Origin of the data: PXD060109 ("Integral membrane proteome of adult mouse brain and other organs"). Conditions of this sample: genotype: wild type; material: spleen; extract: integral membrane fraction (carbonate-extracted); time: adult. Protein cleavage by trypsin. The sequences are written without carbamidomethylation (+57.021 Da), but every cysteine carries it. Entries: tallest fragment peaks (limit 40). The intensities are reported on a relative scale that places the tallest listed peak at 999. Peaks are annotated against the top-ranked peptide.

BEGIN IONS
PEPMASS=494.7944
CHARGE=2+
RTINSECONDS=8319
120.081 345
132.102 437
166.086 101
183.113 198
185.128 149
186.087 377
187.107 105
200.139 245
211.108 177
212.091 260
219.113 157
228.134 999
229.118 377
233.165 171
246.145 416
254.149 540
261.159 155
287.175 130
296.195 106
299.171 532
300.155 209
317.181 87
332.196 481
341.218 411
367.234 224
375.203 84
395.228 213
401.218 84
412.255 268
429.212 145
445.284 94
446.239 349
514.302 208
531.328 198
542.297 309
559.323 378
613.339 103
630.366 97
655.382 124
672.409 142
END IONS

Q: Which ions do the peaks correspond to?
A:
132.102  y1 +L
246.145  y2 +N
317.181  y3 +A
228.134  b2 +LN
341.218  b3 +L
412.255  b4 +A
559.323  b5 +F
672.409  b6 +I
229.118  y2-NH3
299.171  y3-H2O
300.155  y3-NH3
211.108  b2-NH3
395.228  b4-NH3
542.297  b5-NH3
655.382  b6-NH3
200.139  a2
531.328  a5
185.128  LA internal
186.087  AN internal
219.113  AF internal
233.165  FI-CO internal
261.159  FI internal
332.196  LAF internal
445.284  LAFI internal
446.239  NLAF internal
120.081  imm F

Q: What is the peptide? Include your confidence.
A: LNLAFIANL, almost certain